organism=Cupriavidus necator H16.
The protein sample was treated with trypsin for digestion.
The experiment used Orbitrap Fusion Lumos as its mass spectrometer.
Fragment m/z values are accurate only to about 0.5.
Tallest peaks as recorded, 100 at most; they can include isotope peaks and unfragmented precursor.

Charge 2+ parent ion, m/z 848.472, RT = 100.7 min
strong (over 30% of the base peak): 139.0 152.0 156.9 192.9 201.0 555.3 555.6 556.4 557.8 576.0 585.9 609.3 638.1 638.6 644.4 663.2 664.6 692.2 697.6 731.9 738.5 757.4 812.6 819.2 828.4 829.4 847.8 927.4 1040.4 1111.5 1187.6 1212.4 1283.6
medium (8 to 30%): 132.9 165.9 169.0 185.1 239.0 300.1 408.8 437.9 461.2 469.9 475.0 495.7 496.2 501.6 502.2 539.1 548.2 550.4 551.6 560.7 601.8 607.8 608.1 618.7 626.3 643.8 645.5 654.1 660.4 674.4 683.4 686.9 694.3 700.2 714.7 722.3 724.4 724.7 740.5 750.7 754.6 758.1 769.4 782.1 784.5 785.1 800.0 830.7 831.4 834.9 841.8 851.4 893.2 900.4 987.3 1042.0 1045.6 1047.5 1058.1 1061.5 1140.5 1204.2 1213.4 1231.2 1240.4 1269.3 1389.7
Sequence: VAELATALVANSPNAVR
Conf.: 0.99
Modifications: none; Chemical formula: C73H126N22O24; Share of listed intensity explained: 22%; Cleavages seen: 9 of 16; Protein: Enoyl-CoA hydratase/carnithine racemase (H16_A0179, Q0KF90); Location: 193-209; Species: Cupriavidus necator; Neutral mass: 1694.929 Da; Residues the ladder does not order: V1-E3, N11-S12, P13-R17
Peaks accounted for:
- 757.4: y7
- 828.4: y8
- 927.4: y9
- 1040.4: y10
- 1111.5: y11
- 1212.4: y12
- 1283.6: y13
- 300.1: b3
- 769.4: b8
- 1140.5: b12
- 626.3: y6-NH3
- 556.4: y5 or y11++
- 829.4: y8 13C
- 1213.4: y12 13C